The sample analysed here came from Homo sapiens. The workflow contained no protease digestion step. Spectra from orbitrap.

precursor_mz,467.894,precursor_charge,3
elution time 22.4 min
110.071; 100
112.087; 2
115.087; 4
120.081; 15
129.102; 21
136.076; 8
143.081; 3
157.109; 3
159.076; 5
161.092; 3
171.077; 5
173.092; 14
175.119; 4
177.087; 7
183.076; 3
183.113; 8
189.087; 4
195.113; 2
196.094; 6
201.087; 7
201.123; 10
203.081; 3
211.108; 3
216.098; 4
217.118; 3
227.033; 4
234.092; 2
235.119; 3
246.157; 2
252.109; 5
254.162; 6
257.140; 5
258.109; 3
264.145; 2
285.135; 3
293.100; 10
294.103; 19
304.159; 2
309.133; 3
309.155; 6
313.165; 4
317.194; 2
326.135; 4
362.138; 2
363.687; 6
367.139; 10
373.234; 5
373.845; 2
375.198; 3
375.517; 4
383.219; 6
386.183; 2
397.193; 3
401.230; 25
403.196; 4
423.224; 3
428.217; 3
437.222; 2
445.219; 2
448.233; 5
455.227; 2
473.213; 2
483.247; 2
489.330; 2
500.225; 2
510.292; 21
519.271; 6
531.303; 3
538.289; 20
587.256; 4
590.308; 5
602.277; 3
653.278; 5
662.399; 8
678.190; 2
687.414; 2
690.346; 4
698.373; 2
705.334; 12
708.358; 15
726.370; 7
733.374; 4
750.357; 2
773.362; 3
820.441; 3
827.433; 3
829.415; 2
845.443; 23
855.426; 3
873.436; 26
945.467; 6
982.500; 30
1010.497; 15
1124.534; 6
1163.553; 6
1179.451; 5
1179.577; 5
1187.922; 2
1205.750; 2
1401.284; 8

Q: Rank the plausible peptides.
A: RPFHSTFHNTSA - 99%

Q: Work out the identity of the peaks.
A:
m/z 177.087: y2
m/z 254.162: b2
m/z 401.230: b3
m/z 538.289: b4
m/z 313.165: b5++
m/z 726.370: b6
m/z 363.687: b6++
m/z 873.436: b7
m/z 437.222: b7++
m/z 1010.497: b8
m/z 1124.534: b9
m/z 159.076: y2-H2O
m/z 383.219: b3-H2O
m/z 304.159: b5-H2O++
m/z 708.358: b6-H2O
m/z 855.426: b7-H2O
m/z 428.217: b7-H2O++
m/z 373.234: a3
m/z 510.292: a4
m/z 698.373: a6
m/z 845.443: a7
m/z 982.500: a8
m/z 386.183: internal TFH
m/z 473.213: internal FHST
m/z 500.225: internal TFHN
m/z 110.071: Imm-H
m/z 112.087: Imm-R-NH3
m/z 120.081: Imm-F
Likely interfering peptide: EVDAAMAAR (2+), giving y1 175.119, y2 246.157, y3 317.194, y4 448.233, y5 519.271, y6 590.308, y7 705.334